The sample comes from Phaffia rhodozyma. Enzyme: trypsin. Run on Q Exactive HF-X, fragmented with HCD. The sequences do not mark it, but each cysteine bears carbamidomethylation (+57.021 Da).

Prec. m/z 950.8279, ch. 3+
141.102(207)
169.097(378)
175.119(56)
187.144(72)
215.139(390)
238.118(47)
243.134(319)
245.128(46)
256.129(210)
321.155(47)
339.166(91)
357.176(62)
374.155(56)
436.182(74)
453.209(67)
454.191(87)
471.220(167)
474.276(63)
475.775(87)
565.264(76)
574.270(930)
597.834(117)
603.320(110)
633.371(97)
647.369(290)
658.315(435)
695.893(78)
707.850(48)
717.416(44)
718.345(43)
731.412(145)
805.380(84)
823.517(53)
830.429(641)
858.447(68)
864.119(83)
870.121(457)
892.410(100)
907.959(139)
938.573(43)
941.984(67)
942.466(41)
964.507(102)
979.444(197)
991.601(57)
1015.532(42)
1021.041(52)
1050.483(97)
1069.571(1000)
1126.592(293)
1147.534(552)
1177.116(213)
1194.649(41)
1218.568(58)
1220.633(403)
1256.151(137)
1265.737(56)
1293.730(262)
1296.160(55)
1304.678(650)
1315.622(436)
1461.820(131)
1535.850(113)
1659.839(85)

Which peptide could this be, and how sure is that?
#1 LEPASTNPLLRPFVPAPASSSDEK[GG]GR (prob. 0.99)

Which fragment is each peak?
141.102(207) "int(PA-28)"
169.097(378) "int(PA)"
175.119(56) "y1"
187.144(72) "?"
215.139(390) "a2"
238.118(47) "int(PAS-18)"
243.134(319) "b2"
245.128(46) "int(PF)"
256.129(210) "int(PAS)"
321.155(47) "?"
339.166(91) "?"
357.176(62) "int(PAST)"
374.155(56) "?"
436.182(74) "?"
453.209(67) "?"
454.191(87) "?"
471.220(167) "int(PASTN)"
474.276(63) "y3"
475.775(87) "?"
565.264(76) "y10-18(2+)"
574.270(930) "y10(2+)"
597.834(117) "?"
603.320(110) "y4"
633.371(97) "?"
647.369(290) "?"
658.315(435) "y12(2+)"
695.893(78) "?"
707.850(48) "y13(2+)"
717.416(44) "?"
718.345(43) "y5"
731.412(145) "?"
805.380(84) "y6"
823.517(53) "?"
830.429(641) "?"
858.447(68) "?"
864.119(83) "?"
870.121(457) "y24(3+)"
892.410(100) "y7"
907.959(139) "y16(2+)"
938.573(43) "?"
941.984(67) "?"
942.466(41) "?"
964.507(102) "y17(2+)"
979.444(197) "y8"
991.601(57) "?"
1015.532(42) "?"
1021.041(52) "y18(2+)"
1050.483(97) "y9"
1069.571(1000) "y19(2+)"
1126.592(293) "y20(2+)"
1147.534(552) "y10"
1177.116(213) "y21(2+)"
1194.649(41) "?"
1218.568(58) "y11"
1220.633(403) "y22(2+)"
1256.151(137) "y23(2+)"
1265.737(56) "?"
1293.730(262) "?"
1296.160(55) "y24-17(2+)"
1304.678(650) "y24(2+)"
1315.622(436) "y12"
1461.820(131) "?"
1535.850(113) "b14"
1659.839(85) "?"